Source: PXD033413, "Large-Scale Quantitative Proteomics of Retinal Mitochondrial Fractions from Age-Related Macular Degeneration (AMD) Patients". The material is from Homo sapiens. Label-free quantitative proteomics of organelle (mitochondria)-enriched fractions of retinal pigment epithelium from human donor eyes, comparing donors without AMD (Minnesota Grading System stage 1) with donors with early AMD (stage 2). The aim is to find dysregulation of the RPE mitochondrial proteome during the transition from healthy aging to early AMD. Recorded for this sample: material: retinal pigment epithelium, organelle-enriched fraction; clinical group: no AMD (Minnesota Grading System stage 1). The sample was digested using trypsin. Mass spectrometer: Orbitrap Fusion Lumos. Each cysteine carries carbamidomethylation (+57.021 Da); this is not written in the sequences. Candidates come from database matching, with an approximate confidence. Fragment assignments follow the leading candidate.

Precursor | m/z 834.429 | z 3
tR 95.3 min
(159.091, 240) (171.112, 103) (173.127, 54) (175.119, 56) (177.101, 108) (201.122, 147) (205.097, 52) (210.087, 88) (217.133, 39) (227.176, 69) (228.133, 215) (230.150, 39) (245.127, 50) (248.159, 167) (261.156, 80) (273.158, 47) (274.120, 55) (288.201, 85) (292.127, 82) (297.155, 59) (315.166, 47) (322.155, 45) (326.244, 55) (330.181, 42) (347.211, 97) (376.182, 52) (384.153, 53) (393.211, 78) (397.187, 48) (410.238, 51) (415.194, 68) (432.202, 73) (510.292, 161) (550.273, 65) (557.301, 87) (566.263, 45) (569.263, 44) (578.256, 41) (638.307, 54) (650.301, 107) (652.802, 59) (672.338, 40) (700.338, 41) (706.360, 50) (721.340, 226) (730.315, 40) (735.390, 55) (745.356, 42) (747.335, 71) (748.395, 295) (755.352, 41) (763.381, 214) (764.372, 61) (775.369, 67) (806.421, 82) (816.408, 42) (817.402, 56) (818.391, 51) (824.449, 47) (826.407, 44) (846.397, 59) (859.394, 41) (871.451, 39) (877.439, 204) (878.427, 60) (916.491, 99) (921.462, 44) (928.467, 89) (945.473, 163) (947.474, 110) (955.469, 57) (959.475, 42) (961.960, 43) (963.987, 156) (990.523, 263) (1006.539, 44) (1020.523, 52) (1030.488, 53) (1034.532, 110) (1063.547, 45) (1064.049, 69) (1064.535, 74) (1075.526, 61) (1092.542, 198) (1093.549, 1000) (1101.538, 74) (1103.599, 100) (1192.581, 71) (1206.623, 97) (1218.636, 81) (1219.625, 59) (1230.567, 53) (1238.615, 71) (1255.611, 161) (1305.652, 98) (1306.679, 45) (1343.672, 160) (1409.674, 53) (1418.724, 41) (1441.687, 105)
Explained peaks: 248.159 -> y2 +TK, 510.292 -> y4 +YV, 824.449 -> y7 +NSI, 1093.549 -> y10 +PGD, 1206.623 -> y11 +I, 1343.672 -> y12 +H, 871.451 -> y16^2, 928.467 -> y18^2 +GG, 963.987 -> y19^2 +A, 1020.523 -> y20^2 +I, 1064.049 -> y21^2 +S, 171.112 -> b2 +GL, 228.133 -> b3 +G, 916.491 -> b11, 230.150 -> y2-18, 921.462 -> y8-18, 1075.526 -> y10-18, 955.469 -> y19-17^2, 557.301 -> b6-18, 274.120 -> internal-GFS-18, 292.127 -> internal-GFS, 297.155 -> internal-NSI-18, 315.166 -> internal-NSI, 384.153 -> internal-PGDN
Putative peptide: GLGFSIAGGVGNQHIPGDNSIYVTK
Assignment confidence: 99%
Chemical formula: C111H173N31O35
Matched intensity: 33%
Cleavages seen: 14 of 24
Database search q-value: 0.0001
Order not shown by the fragments: G1-L2, V10-G11, N12-Q13, P16-D18, N19-I21, Y22-V23, T24-K25
Further peaks fit a co-eluting peptide: EVWYFGLHYVDNK, charge 2, m/z 835.40; its peaks: 261.156 -> y2, 376.182 -> y3, 415.194 -> b3, 578.256 -> b4, 775.369 -> y6, 945.473 -> y8, 1092.542 -> y9, 1255.611 -> y10, 1441.687 -> y11